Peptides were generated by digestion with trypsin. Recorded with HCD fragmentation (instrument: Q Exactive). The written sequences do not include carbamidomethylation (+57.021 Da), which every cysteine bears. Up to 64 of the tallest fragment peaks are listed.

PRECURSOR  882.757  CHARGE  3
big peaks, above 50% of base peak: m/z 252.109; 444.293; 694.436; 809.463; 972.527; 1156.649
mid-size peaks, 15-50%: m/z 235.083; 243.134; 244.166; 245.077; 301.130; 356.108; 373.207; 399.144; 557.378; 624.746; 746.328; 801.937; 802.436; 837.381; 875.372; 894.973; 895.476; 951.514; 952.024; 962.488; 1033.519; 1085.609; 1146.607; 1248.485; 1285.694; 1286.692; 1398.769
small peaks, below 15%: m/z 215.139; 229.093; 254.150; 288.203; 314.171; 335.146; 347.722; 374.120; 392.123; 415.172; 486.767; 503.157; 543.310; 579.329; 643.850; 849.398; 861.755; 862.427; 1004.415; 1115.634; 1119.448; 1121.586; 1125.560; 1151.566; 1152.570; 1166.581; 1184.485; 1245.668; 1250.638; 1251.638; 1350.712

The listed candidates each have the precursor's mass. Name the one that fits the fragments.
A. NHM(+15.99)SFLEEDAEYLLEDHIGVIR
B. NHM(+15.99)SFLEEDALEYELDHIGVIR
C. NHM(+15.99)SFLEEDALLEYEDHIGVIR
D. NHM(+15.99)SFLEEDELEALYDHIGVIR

D.

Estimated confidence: 0.99
Peak labels:
y2+ 288.203
y4+ 444.293
y5+ 557.378
y6+ 694.436
y6++ 347.722
y7+ 809.463
y8+ 972.527
y8++ 486.767
y9+ 1085.609
y9++ 543.310
y10+ 1156.649
y11+ 1285.694
y12+ 1398.769
b2+ 252.109
b3+ 399.144
b6+ 746.328
b7+ 875.372
b8+ 1004.415
b9+ 1119.448
b10+ 1248.485
b10++ 624.746
b2-NH3+ 235.083
b3-CH4SO+ 335.146
b10-CH4SO+ 1184.485
int. LE-CO 215.139
int. LE 243.134
int. ED 245.077
int. LEA 314.171
int. EED-H2O 356.108
int. EED 374.120
y11+ iso1 1286.692